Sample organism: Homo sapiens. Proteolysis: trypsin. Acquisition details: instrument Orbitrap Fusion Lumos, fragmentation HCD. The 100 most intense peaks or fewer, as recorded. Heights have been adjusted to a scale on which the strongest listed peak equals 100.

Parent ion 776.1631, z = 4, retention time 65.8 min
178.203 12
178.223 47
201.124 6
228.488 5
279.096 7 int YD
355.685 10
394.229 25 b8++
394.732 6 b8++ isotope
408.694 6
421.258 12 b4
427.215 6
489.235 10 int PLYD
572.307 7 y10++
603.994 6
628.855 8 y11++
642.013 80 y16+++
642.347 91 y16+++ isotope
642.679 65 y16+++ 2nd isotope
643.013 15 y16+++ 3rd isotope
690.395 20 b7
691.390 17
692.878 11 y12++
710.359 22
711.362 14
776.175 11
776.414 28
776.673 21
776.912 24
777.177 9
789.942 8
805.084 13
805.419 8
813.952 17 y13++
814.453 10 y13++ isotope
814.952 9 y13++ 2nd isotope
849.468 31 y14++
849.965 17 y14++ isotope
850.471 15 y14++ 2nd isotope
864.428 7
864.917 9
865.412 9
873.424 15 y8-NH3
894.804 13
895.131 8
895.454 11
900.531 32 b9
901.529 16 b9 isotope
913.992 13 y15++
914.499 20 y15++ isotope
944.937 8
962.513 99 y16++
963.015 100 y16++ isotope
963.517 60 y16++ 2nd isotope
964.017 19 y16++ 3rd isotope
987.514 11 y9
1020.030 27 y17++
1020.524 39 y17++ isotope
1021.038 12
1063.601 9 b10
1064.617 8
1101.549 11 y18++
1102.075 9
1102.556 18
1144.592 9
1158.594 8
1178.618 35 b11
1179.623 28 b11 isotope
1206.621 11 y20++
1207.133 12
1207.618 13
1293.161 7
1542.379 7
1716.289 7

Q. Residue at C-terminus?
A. R, arginine.

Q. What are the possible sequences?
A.
* AVLHPTAPLYDPEAK(gg)QLRPAC(cam)AQALTR 0.99

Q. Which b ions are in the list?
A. b4, b7, b8, b9, b10 and b11.

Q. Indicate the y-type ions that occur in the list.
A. y9, y10, y11, y12, y13, y14, y15, y16, y17, y18 and y20.